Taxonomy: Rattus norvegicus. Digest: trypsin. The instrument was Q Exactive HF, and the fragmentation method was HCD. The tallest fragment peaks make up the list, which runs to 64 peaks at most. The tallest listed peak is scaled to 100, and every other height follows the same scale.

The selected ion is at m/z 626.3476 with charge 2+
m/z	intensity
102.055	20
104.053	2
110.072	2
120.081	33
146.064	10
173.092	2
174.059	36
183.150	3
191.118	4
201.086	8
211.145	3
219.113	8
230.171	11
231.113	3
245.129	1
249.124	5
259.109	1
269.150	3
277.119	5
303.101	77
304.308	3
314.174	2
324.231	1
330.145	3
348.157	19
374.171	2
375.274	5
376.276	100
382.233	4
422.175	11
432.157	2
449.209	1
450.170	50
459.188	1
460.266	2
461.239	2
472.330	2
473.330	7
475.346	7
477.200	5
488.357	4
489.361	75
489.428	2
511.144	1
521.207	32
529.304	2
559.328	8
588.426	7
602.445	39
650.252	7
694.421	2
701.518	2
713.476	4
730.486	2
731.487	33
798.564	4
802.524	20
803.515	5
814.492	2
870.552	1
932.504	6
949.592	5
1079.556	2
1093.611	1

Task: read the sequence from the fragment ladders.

Precursor at m/z 626.3476 and 2+, hence neutral mass 1250.681 Da.

y fragments, read from the C-terminus, starting with one water and one proton (19.018):
y1 376.276: +357.258 = K(+229.16)
y2 489.361: +113.085 = L/I
y3 602.445: +113.084 = L/I
y4 731.487: +129.042 = E
y5 802.524: +71.037 = A
y6 949.592: +147.068 = F
From: last y ion; to: whole peptide (MH+); difference: 302.10 = an open gap

From a start of one proton (1.007), the b ions read from the N-terminal end:
b1 174.059: +173.052 = M with the terminal +42.01
b2 303.101: +129.042 = E
b3 450.170: +147.069 = F
b4 521.207: +71.037 = A
b5 650.252: +129.045 = E
Gap from the last b ion to MH+ - H2O: 583.43 = an open gap

The peptide (ac)-MEFAELIK(tmt) is the match, with a theoretical mass of 1250.678 Da. The ladders do not distinguish L from I.

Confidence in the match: 0.99
Matched peaks: y1 = 376.276, y2 = 489.361, y3 = 602.445, y4 = 731.487, y5 = 802.524, y6 = 949.592, b1 = 174.059, b2 = 303.101, b3 = 450.170, b4 = 521.207, b5 = 650.252, y2-NH3 = 472.330, y4-H2O = 713.476, b3-H2O = 432.157, a1 = 146.064, a3 = 422.175, internal-AE-CO = 173.092, internal-FA-CO = 191.118, internal-AE = 201.086, internal-FA = 219.113, internal-EF-CO = 249.124, internal-EF-H2O = 259.109, internal-EF = 277.119, internal-AEL = 314.174, internal-EFA-H2O = 330.145, internal-EFA = 348.157, internal-FAEL = 461.239, internal-EFAE = 477.200, immonium E = 102.055, immonium M = 104.053, immonium F = 120.081, cleaved tag = 230.171